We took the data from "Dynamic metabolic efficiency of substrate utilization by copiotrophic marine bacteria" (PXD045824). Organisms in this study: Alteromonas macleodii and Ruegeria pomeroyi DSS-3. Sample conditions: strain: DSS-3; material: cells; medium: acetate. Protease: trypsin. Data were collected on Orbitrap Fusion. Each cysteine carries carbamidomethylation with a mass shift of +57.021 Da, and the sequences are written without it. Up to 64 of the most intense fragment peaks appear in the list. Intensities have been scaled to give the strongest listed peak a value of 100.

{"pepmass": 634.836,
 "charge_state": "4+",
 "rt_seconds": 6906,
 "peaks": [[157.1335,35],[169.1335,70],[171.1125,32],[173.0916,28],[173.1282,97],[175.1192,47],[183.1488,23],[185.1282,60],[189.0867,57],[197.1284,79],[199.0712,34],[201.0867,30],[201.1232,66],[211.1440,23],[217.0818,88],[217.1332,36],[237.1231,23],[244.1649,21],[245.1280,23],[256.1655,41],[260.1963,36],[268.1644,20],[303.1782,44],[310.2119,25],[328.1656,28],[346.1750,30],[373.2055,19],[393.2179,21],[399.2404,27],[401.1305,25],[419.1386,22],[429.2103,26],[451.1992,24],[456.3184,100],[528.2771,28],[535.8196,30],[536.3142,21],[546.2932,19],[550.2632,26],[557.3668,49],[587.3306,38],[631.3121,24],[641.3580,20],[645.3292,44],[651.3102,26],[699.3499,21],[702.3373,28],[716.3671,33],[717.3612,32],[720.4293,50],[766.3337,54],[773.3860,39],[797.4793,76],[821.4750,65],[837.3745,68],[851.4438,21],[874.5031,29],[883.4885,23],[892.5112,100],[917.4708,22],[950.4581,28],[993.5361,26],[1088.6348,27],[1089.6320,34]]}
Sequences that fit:
1) LSPFTTVNGISESDPVATYTPVIK: strong, 90%
PTMs: none | Molecular formula: C115H182N26O38 | Explained intensity: 36% | Backbone bonds with an ion: 10 of 23 | Organism: Ruegeria pomeroyi | Measured neutral mass: 2535.315 Da | Stretches of unproven order: L1-S2, P3-T5, T6-G9, I10-D14, P15-V16, P21-V22, I23-K24
Interpreted peaks: a_2 = 173.1282, b_2 = 201.1232, y_2 = 260.1963, int PVA = 268.1644, int PVI = 310.2119, int PFT-H2O = 328.1656, int PFT = 346.1750, int SESD = 419.1386, y_4 = 456.3184, b_5-H2O = 528.2771, y_10-H2O^2 = 535.8196, b_5 = 546.2932, y_5 = 557.3668, y_6 = 720.4293, y_7 = 821.4750, y_8-H2O = 874.5031, y_8 = 892.5112, b_9 = 917.4708, y_10 = 1088.6348, y_10 M+1 = 1089.6320